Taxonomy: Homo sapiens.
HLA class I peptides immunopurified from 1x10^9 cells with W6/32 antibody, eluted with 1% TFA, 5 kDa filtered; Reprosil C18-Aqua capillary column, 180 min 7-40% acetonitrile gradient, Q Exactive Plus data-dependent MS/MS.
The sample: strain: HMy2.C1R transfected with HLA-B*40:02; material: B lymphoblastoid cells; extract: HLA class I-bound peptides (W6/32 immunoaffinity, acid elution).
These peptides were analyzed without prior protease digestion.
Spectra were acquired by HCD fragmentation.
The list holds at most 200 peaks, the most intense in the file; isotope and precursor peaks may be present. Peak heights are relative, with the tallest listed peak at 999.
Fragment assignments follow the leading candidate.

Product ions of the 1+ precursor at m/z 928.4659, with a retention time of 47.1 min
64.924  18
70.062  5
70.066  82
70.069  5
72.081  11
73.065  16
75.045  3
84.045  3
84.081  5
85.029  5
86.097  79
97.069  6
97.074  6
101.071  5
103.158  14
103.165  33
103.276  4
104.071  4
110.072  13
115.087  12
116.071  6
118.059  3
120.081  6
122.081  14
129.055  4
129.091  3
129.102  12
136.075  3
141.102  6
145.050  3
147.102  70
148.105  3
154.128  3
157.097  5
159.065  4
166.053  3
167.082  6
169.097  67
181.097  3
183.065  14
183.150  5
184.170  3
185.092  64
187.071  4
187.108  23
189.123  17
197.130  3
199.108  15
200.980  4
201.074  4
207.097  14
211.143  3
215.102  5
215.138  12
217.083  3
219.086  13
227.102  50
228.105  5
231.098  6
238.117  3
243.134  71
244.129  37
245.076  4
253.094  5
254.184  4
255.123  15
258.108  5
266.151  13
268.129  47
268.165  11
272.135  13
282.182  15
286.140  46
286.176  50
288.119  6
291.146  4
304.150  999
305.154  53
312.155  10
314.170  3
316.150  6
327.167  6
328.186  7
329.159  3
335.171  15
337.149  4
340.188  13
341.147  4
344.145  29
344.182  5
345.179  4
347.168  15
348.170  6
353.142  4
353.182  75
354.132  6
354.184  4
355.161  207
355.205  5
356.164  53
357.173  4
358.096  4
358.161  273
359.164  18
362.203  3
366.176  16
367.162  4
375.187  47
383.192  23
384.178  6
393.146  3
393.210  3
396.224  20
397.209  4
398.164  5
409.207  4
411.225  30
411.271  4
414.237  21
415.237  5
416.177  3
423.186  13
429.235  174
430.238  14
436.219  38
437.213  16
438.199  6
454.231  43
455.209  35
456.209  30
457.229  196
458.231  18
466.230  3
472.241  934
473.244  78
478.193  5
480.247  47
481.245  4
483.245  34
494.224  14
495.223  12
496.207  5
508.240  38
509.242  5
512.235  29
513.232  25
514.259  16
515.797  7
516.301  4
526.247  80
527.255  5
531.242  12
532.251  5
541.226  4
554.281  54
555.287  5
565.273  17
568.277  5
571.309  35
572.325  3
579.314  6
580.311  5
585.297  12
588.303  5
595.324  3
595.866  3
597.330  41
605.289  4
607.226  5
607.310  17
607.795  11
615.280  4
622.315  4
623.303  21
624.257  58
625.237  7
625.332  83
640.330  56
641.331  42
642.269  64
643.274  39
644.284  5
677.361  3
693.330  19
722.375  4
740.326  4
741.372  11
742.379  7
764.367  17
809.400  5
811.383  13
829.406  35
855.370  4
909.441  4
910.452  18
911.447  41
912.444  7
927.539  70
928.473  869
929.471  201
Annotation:
  207.10 y2
  304.15 y3
  375.19 y4
  472.24 y5
  571.31 y6
  243.13 b2
  358.16 b3
  457.23 b4
  554.28 b5
  722.38 b7
  809.40 b8
  286.14 y3-H2O
  357.17 y4-H2O
  454.23 y5-H2O
  607.31 b6-H2O
  215.14 a2
  429.24 a4
  910.45 precursor-H2O
  141.10 internal PA-CO
  157.10 internal PS-CO
  167.08 internal PS-H2O
  169.10 internal PA
  185.09 internal PS
  187.11 internal DV-CO
  197.13 internal VP
  215.10 internal DV
  217.08 internal ED-CO
  245.08 internal ED
  266.15 internal PAP
  268.17 internal VPA
  312.16 internal DVP
  344.15 internal EDV
  353.18 internal PAPS
  383.19 internal DVPA
  70.07 immonium P
  72.08 immonium V
  84.05 immonium E-H2O
  86.10 immonium L/I
  305.15 y3 iso1
  354.18 internal PAPS iso1
  359.16 b3 iso1
  430.24 a4 iso1
  458.23 b4 iso1
  473.24 y5 iso1
  555.29 b5 iso1
Best hit: IEDVPAPST, 99%
PTMs: none
Formula: C40H65N9O16
Calculated mass: 927.4549 Da
Error: +4.0 ppm
Cleavages seen: 7 of 8
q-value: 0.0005
Neutral mass: 927.459 Da